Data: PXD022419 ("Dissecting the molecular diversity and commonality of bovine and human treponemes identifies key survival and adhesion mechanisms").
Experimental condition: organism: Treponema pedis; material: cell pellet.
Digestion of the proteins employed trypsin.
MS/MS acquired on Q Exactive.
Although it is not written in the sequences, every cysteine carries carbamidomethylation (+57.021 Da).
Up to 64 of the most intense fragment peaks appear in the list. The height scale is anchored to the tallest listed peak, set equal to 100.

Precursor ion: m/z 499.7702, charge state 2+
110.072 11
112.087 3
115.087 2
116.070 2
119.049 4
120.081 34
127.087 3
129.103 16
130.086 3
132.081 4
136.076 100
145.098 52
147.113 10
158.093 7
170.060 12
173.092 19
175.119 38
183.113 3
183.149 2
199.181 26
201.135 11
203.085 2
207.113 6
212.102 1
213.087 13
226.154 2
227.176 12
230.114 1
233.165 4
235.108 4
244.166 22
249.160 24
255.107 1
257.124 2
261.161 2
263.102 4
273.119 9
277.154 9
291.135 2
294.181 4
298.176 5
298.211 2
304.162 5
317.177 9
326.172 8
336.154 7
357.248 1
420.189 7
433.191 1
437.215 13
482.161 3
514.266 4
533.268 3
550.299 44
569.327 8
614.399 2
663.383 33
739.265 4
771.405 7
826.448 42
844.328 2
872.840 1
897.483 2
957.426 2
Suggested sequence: TAYLLFDR (prob. 99%)
Chemical formula: C47H71N11O13
Calculated monoisotopic mass: 997.5233 Da
Precursor mass error: +2.6 ppm
Intensity explained: 66%
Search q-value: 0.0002
Neutral mass: 997.526 Da
Order not shown by the fragments: F6-D7
What each peak is:
175.119 y1
437.215 y3
550.299 y4
663.383 y5
826.448 y6
897.483 y7
173.092 b2
336.154 b3
158.093 y1-NH3
273.119 y2-NH3
420.189 y3-NH3
533.268 y4-NH3
145.098 a2
207.113 int AY-CO
233.165 int LF-CO
235.108 int AY
249.160 int YL-CO
261.161 int LF
263.102 int FD
277.154 int YL
112.087 imm R-NH3
120.081 imm F
136.076 imm Y
Likely interfering peptide: LLAMPDIPK, charge 2, m/z 499.29; its peaks: y1 147.113, b2 227.176, y2 244.166, b3 298.211, y3 357.248, y5 569.327, y7 771.405